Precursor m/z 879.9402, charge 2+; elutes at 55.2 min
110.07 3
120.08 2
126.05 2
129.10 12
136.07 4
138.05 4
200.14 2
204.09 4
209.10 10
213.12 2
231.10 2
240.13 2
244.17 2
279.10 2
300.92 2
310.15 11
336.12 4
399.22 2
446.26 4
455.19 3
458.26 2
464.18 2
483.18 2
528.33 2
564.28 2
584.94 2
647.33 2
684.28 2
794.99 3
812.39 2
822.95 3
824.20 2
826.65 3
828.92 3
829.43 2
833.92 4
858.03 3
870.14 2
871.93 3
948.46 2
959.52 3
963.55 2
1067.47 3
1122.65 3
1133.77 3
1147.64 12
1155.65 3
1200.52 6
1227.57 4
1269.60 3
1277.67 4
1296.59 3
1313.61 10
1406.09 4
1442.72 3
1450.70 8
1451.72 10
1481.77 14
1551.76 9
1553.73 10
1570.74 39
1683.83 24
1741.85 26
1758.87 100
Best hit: YDGFEGFAKGQIKEIG, very strong, 99%
Modifications: none; Chemical formula: C81H119N19O25; Precursor error: +1.9 ppm; Intensity explained: 52%; From protein: ATP-dependent 6-phosphofructokinase (PFKP, E1BCW3); Protein positions: 566-581; Protein's organism: Bos taurus; Measured neutral mass: 1757.866 Da; Residues the ladder does not order: Y1-D2, G6-Q11, K13-E14
Fragment matches:
110.07 3 ?
120.08 2 immonium F
126.05 2 ?
129.10 12 ?
136.07 4 immonium Y
138.05 4 ?
200.14 2 ?
204.09 4 ?
209.10 10 ?
213.12 2 ?
231.10 2 ?
240.13 2 ?
244.17 2 ?
279.10 2 b2
300.92 2 ?
310.15 11 ?
336.12 4 b3
399.22 2 ?
446.26 4 y4
455.19 3 a4
458.26 2 ?
464.18 2 ?
483.18 2 b4
528.33 2 ?
564.28 2 ?
584.94 2 ?
647.33 2 ?
684.28 2 ?
794.99 3 ?
812.39 2 ?
822.95 3 ?
824.20 2 ?
826.65 3 ?
828.92 3 ?
829.43 2 ?
833.92 4 ?
858.03 3 ?
870.14 2 ?
871.93 3 ?
948.46 2 ?
959.52 3 ?
963.55 2 ?
1067.47 3 ?
1122.65 3 ?
1133.77 3 ?
1147.64 12 y11
1155.65 3 ?
1200.52 6 b11
1227.57 4 ?
1269.60 3 ?
1277.67 4 ?
1296.59 3 b12-NH3
1313.61 10 b12
1406.09 4 ?
1442.72 3 ?
1450.70 8 ?
1451.72 10 ?
1481.77 14 ?
1551.76 9 ?
1553.73 10 b14-NH3
1570.74 39 b14
1683.83 24 b15
1741.85 26 ?
1758.87 100 parent

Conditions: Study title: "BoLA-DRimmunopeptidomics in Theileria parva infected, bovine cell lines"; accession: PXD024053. Sampled organism(s): Bos taurus. Enzyme: none (no digestion step).